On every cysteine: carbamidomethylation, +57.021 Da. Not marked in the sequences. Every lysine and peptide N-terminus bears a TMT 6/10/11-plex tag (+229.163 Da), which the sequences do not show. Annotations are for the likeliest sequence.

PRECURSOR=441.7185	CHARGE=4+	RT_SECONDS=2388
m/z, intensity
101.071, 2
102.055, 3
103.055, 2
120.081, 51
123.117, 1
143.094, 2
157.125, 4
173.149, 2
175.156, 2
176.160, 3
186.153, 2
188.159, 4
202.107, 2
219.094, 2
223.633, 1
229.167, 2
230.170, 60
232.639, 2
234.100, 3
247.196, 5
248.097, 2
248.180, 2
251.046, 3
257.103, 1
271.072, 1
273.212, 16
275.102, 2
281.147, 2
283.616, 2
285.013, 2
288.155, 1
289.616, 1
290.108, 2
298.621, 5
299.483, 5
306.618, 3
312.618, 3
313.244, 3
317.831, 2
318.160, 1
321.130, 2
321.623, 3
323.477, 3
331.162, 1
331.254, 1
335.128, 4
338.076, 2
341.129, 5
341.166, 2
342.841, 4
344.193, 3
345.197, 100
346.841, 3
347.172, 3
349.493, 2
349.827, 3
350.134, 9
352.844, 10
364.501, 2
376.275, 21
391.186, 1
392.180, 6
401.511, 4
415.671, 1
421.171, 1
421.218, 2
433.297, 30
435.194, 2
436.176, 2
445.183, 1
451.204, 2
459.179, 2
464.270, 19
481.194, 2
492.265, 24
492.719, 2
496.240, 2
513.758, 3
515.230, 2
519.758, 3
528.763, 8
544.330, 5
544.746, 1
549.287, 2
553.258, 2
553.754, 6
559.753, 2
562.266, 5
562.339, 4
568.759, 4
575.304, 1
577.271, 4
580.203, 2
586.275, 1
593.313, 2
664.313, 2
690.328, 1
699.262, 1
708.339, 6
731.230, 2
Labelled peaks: 376.28 y1, 433.30 y2, 421.22 y5^2+, 528.76 y7^2+, 586.28 y8^2+, 345.20 b1, 492.27 b2, 593.31 b3, 708.34 b4, 519.76 y7-18^2+, 577.27 y8-18^2+, 575.30 b3-18, 690.33 b4-18, 464.27 a2, 101.07 imm Q, 120.08 imm F, 230.17 whole tag
Peptide: DFTDSQLQEGK, carrying a calcium ion in place of two protons (+37.947 Da) at an undetermined site
Chance of being right: 0.90
Species: Mus musculus

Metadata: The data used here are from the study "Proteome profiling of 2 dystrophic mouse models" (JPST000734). Sample source (organism): Mus musculus. Sample conditions: strain: C57BL/6 background; material: tibialis anterior muscle; health: mixed: healthy and Duchenne muscular dystrophy models; time: 16 weeks of age; multiplexed genotypes: wild type, mdx, mdx52 (3 mice each); fraction: IEF fraction 12. Enzymatic digestion was performed using trypsin. Acquisition details: instrument Q Exactive, fragmentation HCD.